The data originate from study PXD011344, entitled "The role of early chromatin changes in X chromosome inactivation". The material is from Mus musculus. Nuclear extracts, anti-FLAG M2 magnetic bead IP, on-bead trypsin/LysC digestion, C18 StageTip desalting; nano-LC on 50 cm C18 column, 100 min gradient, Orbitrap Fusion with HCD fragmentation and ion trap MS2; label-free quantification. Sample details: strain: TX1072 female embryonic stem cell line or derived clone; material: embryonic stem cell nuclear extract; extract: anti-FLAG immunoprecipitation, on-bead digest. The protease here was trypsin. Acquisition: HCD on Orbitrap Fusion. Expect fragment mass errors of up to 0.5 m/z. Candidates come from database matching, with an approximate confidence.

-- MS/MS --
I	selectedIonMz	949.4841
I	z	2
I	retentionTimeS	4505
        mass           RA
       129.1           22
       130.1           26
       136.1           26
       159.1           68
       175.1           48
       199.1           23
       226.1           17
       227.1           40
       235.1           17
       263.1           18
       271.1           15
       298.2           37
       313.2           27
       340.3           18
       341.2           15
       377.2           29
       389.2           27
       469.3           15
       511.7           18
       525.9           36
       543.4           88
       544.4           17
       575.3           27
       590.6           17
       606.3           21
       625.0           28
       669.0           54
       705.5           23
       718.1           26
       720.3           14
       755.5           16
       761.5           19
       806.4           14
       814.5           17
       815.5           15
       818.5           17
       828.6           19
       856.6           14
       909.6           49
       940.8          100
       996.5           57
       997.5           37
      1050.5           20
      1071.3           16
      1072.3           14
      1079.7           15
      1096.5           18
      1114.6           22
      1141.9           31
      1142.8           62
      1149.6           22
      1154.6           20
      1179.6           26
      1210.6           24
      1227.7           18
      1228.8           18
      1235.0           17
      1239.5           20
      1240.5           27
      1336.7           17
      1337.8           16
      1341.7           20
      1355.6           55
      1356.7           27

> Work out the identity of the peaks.
y1 +R = 175.1 | y5 = 543.4 | y7 +RD = 814.5 | y11 = 1227.7 | y14++ +NYM = 818.5 | b2 +VY = 263.1 | b3 +N = 377.2 | b10 = 1240.5 | b11 +D = 1355.6 | y11-NH3 = 1210.6 | y12-NH3 = 1341.7 | a2 = 235.1 | y13++ or b13-H2O++ = 761.5 | precursor-H2O++ = 940.8 | imm(Y) = 136.1 | y5 iso1 = 544.4 | b11 iso1 = 1356.7

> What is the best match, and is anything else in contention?
VYNYMNAVERDLAALR
Estimated probability: 99%

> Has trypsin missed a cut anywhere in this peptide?
Count: 1. Location: after R10.

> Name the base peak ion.
Assignment for m/z 940.8: precursor-H2O++, i.e. the whole peptide after loss of water.

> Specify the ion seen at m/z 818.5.
The peak at m/z 818.5 is y14++: the last 14 residues (NYMNAVERDLAALR), charge 2+.